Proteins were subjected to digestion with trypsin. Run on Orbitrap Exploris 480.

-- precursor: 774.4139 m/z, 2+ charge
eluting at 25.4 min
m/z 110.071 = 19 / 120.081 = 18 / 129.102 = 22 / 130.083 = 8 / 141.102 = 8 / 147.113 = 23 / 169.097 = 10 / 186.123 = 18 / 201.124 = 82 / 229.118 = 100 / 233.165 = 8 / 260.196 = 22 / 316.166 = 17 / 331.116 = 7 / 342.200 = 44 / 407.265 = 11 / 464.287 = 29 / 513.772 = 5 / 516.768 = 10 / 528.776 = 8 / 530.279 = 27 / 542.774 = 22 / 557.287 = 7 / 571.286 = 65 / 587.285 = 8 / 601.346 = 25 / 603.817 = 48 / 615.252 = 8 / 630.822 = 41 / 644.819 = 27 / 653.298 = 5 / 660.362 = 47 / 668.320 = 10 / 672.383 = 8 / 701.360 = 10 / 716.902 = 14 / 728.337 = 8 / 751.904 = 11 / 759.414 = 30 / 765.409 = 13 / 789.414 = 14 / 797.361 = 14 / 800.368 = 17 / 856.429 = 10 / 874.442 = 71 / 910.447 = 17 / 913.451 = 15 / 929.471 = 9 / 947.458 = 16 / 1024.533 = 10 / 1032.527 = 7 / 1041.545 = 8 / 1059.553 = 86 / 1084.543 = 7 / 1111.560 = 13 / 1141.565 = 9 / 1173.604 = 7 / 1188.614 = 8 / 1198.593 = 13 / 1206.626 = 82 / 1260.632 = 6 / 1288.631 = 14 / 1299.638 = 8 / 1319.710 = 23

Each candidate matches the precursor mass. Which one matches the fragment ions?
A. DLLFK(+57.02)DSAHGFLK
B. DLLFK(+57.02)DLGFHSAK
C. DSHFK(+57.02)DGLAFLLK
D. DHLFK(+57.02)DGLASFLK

DLLFK(+57.02)DSAHGFLK, candidate A. Count the b and y ions that match: 25 for A, 14 for B, 6 for C and 9 for D.

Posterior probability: 0.90
Peaks accounted for: imm(H) 110.071, imm(F) 120.081, y1-H2O 129.102, y1 147.113, a2 201.124, b2 229.118, y2 260.196, b3 342.200, y3 407.265, y4 464.287, y9++ 530.279, b9++ 542.774, b10++ 571.286, y5 601.346, y10++ 603.817, b11++ 644.819, y11++ 660.362, y6 672.383, b12++ 701.360, y12++ 716.902, y7 759.414, parent-H2O++ 765.409, b6 789.414, y8-H2O 856.429, y8 874.442, b8-H2O 929.471, y9-H2O 1041.545, y9 1059.553, b9 1084.543, b10 1141.565, y10-H2O 1188.614, y10 1206.626, a11 1260.632, b11 1288.631, y11 1319.710